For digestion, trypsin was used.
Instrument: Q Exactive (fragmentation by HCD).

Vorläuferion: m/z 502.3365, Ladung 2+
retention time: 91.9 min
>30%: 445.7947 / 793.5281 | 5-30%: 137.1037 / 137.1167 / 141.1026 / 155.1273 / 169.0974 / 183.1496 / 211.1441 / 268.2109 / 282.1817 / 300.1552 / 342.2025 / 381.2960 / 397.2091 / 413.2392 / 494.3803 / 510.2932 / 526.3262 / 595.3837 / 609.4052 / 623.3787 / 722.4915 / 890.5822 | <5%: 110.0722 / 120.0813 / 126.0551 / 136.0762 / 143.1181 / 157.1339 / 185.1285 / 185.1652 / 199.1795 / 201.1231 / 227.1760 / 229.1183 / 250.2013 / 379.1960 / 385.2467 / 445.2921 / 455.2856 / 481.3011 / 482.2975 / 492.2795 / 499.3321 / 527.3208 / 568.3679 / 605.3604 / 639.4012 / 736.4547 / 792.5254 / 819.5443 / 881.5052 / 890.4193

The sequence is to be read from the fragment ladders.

The 2+ precursor ion, m/z 502.3365, has neutral mass 1002.658 Da.

Reading the y ions from the C-terminus, with water plus a proton (19.018) as the start:
y1 155.1273: +136.1095 = K(+8.01)
y2 268.2109: +113.0836 = L/I
y3 381.2960: +113.0851 = L/I
y4 494.3803: +113.0843 = L/I
y5 609.4052: +115.0249 = D
y6 722.4915: +113.0863 = L/I
y7 793.5281: +71.0366 = A
y8 890.5822: +97.0541 = P
Whole peptide (MH+) minus the last y ion: 113.08 = L/I

Starting from a proton (1.007), the b series reads from the N-terminus:
b2 211.1441: +210.1368 = a mass that would fit L/I + P
b3 282.1817: +71.0376 = A
b5 510.2932: +228.1115 = a mass that would fit D + L/I, or E + V, or M + P
b6 623.3787: +113.0855 = L/I
b7 736.4547: +113.0760 = L/I
Remaining mass between the last b ion and MH+ - H2O: 249.20 = a gap of unknown composition

The matched sequence, IPALDLLIK[Label:13C(6)15N(2)], has a theoretical mass of 1002.657 Da. Note that the steps do not separate L from I.

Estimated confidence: secure, 99%
Fragment matches: 137.1167 y1-H2O; 141.1026 int. PA-CO; 155.1273 y1; 157.1339 int. AL-CO; 169.0974 int. PA; 183.1496 a2; 185.1285 int. AL; 199.1795 int. LL-CO; 201.1231 int. LD-CO; 211.1441 b2; 227.1760 int. LL; 229.1183 int. LD; 250.2013 y2-H2O; 268.2109 y2; 282.1817 b3; 300.1552 int. ALD; 342.2025 int. LDL; 381.2960 y3; 397.2091 int. PALD; 413.2392 int. ALDL; 445.7947 y8++; 455.2856 int. LDLL; 482.2975 a5; 492.2795 b5-H2O; 494.3803 y4; 510.2932 b5; 595.3837 a6; 609.4052 y5; 623.3787 b6; 722.4915 y6; 736.4547 b7; 793.5281 y7; 890.5822 y8